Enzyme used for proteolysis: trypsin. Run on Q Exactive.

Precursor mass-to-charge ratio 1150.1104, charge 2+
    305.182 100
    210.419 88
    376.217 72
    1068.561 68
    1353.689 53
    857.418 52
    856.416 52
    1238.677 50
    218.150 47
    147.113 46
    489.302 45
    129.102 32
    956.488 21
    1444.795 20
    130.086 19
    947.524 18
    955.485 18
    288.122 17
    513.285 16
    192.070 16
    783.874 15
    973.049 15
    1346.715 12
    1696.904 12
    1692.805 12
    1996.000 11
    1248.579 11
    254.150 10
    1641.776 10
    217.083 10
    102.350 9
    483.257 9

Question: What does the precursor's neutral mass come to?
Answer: Taking the proton mass 1.00728 off the m/z and then multiplying by 2 gives 2298.206 Da.

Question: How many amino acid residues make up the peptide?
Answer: It has 22 residues.

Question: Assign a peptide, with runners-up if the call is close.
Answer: VRQEVEDVIGLDASEAVLASAK
Assignment confidence: very strong

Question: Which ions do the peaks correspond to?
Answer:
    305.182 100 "y3"
    210.419 88 "?"
    376.217 72 "y4"
    1068.561 68 "b9"
    1353.689 53 "b12"
    857.418 52 "b7 iso1"
    856.416 52 "b7"
    1238.677 50 "b11"
    218.150 47 "y2"
    147.113 46 "y1"
    489.302 45 "y5"
    129.102 32 "y1-18"
    956.488 21 "b8 iso1"
    1444.795 20 "?"
    130.086 19 "y1-17"
    947.524 18 "?"
    955.485 18 "b8"
    288.122 17 "?"
    513.285 16 "?"
    192.070 16 "?"
    783.874 15 "?"
    973.049 15 "?"
    1346.715 12 "?"
    1696.904 12 "?"
    1692.805 12 "?"
    1996.000 11 "?"
    1248.579 11 "?"
    254.150 10 "?"
    1641.776 10 "?"
    217.083 10 "internal SE"
    102.350 9 "?"
    483.257 9 "?"

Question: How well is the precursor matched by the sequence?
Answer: theoretical_mz=1150.1106; error=-0.2 ppm.